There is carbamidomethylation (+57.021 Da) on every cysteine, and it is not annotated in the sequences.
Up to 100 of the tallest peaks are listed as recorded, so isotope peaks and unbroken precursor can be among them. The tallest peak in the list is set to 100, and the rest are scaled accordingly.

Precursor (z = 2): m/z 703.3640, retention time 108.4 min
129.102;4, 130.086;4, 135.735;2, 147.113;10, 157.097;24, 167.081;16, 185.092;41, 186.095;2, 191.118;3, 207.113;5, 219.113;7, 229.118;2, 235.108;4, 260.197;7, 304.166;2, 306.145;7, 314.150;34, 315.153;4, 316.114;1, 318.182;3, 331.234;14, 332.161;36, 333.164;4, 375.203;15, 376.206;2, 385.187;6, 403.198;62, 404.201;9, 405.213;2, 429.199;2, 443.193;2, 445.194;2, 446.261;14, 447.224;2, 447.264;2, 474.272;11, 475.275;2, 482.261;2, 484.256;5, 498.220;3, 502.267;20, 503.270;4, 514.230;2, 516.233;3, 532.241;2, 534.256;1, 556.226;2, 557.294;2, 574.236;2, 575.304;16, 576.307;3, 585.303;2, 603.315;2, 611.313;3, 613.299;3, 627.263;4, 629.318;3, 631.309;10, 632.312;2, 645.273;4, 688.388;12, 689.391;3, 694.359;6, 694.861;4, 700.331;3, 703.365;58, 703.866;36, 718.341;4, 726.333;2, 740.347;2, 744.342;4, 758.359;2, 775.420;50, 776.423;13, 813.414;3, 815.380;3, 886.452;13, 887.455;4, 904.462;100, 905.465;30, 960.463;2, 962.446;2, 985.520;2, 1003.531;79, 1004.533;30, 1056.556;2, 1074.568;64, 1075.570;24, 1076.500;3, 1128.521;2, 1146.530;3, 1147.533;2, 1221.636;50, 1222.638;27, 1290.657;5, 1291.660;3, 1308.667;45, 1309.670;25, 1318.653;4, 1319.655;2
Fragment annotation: 147.113 is y1 +K, 260.197 is y2 +L, 331.234 is y3 +A, 446.261 is y4 +D, 575.304 is y5 +E, 688.388 is y6 +I, 775.420 is y7 +S, 904.462 is y8 +E, 1003.531 is y9 +V, 1074.568 is y10 +A, 1221.636 is y11 +F, 1308.667 is y12 +S, 185.092 is b2 +PS, 332.161 is b3 +F, 403.198 is b4 +A, 502.267 is b5 +V, 631.309 is b6 +E, 718.341 is b7 +S, 960.463 is b9 +IE, 1146.530 is b11 +DA, 129.102 is y1-H2O, 130.086 is y1-NH3, 557.294 is y5-H2O, 886.452 is y8-H2O, 985.520 is y9-H2O, 1056.556 is y10-H2O, 1290.657 is y12-H2O, 167.081 is b2-H2O, 314.150 is b3-H2O, 385.187 is b4-H2O, 484.256 is b5-H2O, 613.299 is b6-H2O, 700.331 is b7-H2O, 813.414 is b8-H2O, 1128.521 is b11-H2O, 157.097 is a2, 304.166 is a3, 375.203 is a4, 474.272 is a5, 603.315 is a6, 694.359 is parent-H2O^2, 703.365 is parent^2, 191.118 is internal FA-CO, 207.113 is internal SF-CO, 219.113 is internal FA, 229.118 is internal VE, 235.108 is internal SF, 306.145 is internal SFA, 316.114 is internal EDA, 318.182 is internal FAV, 405.213 is internal SFAV, 429.199 is internal IEDA, 445.194 is internal SIED, 447.224 is internal FAVE, 186.095 is b2 13C, 315.153 is b3-H2O 13C, 333.164 is b3 13C, 376.206 is a4 13C, 404.201 is b4 13C, 447.264 is y4 13C, 475.275 is a5 13C, 503.270 is b5 13C, 576.307 is y5 13C, 632.312 is b6 13C, 689.391 is y6 13C, 694.861 is parent-H2O^2 13C, 703.866 is parent^2 13C, 776.423 is y7 13C, 887.455 is y8-H2O 13C, 905.465 is y8 13C, 1004.533 is y9 13C, 1075.570 is y10 13C, 1147.533 is b11 13C, 1222.638 is y11 13C, 1291.660 is y12-H2O 13C, 1309.670 is y12 13C
Suggested sequence: PSFAVESIEDALK
Reliability: near certain
Formula: C63H100N14O22; Calculated mass: 1404.7137 Da; Intensity explained: 95%; Bond coverage: 12 of 12; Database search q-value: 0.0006; Source protein: Carbamoyl-phosphate synthase [ammonia], mitochondrial (CPS1, P31327); Location: 563-575; Species: Homo sapiens; Neutral mass: 1404.713 Da; Cleavage: one end was not made by the enzyme

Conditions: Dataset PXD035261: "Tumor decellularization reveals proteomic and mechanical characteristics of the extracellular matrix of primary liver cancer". In terms of species, the sample is from Homo sapiens. Digestion: trypsin. Instrument: Orbitrap Fusion Lumos, HCD.